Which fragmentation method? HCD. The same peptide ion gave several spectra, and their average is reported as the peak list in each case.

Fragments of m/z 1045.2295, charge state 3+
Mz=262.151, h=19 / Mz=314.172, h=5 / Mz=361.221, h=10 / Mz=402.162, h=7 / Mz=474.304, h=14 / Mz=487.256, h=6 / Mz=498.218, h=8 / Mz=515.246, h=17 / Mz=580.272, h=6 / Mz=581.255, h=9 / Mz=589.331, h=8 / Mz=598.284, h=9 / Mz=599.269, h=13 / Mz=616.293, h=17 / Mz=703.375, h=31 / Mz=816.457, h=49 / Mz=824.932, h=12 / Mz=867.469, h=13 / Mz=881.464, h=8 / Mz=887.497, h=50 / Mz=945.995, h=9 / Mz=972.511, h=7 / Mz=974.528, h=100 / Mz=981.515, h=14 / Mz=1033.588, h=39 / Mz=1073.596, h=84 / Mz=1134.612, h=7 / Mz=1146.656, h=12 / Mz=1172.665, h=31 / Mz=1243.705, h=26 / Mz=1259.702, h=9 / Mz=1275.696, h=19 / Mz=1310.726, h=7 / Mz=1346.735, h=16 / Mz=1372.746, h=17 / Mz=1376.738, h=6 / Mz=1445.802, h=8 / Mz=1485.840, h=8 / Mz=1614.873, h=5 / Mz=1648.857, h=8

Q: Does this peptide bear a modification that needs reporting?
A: The answer is no.

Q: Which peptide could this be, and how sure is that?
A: TADNLTPIAIHSATLEIEAVVSALNDLVSR
Reliability: near certain
Other candidates: -

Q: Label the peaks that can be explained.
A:
y2 262.151
IEA internal 314.172
y3 361.221
b4 402.162
y4 474.304
a5 487.256
b5-NH3 498.218
b5 515.246
y5 589.331
b6-H2O 598.284
b6-NH3 599.269
b6 616.293
y6 703.375
y7 816.457
b16++ 824.932
y8 887.497
b18++ 945.995
b19-H2O++ 972.511
y9 974.528
b19++ 981.515
y10 1073.596
y11 1172.665
y12 1243.705
y24++ 1259.702
y13 1372.746
y14 1485.840
y15 1614.873
b16 1648.857

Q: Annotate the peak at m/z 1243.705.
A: The peak at m/z 1243.705 is y12: the last 12 residues (AVVSALNDLVSR), charge 1+.

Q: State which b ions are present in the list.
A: b4, b5, b6, b16, b18 and b19.

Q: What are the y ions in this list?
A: y2, y3, y4, y5, y6, y7, y8, y9, y10, y11, y12, y13, y14, y15 and y24.

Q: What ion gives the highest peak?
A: m/z 974.528 is labelled y9, which refers to the last 9 residues (SALNDLVSR), charge 1+.